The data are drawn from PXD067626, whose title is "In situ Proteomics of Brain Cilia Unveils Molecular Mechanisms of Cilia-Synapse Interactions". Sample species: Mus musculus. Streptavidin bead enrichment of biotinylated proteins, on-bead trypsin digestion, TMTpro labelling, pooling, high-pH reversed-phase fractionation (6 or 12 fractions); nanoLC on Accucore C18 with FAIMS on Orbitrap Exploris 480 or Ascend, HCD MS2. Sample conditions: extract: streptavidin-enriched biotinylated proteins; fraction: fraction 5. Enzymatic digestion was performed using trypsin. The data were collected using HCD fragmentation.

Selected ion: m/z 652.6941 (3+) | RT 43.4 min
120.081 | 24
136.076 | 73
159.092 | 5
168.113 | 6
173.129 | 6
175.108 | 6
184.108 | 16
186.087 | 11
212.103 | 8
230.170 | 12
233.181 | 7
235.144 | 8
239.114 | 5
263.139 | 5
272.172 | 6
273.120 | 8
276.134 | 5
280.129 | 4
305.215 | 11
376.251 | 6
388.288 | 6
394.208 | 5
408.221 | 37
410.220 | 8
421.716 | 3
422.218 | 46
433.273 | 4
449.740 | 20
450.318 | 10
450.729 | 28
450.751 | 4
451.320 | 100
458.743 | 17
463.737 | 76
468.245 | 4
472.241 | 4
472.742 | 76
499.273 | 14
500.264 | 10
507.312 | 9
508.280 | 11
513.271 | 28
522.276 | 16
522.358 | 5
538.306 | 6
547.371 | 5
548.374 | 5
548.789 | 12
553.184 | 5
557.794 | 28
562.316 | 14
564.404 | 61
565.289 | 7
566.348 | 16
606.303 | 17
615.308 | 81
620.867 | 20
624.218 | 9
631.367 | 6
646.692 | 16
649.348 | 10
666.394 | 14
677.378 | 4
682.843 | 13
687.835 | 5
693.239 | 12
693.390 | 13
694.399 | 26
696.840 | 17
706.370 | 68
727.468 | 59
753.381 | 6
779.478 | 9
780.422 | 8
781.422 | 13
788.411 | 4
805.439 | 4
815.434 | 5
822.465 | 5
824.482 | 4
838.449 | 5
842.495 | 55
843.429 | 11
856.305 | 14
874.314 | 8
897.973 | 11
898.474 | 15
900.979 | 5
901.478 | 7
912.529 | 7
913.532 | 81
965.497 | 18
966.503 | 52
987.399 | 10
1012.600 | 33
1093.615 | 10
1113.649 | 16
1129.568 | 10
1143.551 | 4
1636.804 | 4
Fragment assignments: [(451.320, "y1"), (913.532, "y5"), (615.308, "b10²⁺"), (463.737, "b7-H2O²⁺"), (472.742, "b7²⁺"), (136.076, "immonium Y"), (706.370, "b5"), (564.404, "y2"), (727.468, "y3"), (842.495, "y4"), (422.218, "b6²⁺"), (1012.600, "y6"), (557.794, "b9²⁺"), (513.271, "b8-H2O²⁺"), (606.303, "b10-H2O²⁺"), (696.840, "b11²⁺"), (1113.649, "y7"), (646.692, "p-H2O³⁺"), (522.276, "b8²⁺"), (562.316, "b3"), (548.789, "b9-H2O²⁺"), (305.215, "intact tag"), (843.429, "b6"), (649.348, "b4"), (753.381, "b12²⁺"), (376.251, "b1"), (687.835, "b11-H2O²⁺"), (815.434, "a6"), (239.114, "int. HT"), (824.482, "y4-H2O"), (433.273, "b2")]
Peptide candidates:
- [TMTpro]-AGESGHTVADYLK[TMTpro] (near certain)
Formula: C74[13C]14H140N18[15N]4O27; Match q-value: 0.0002; Residues whose order the peaks leave open: none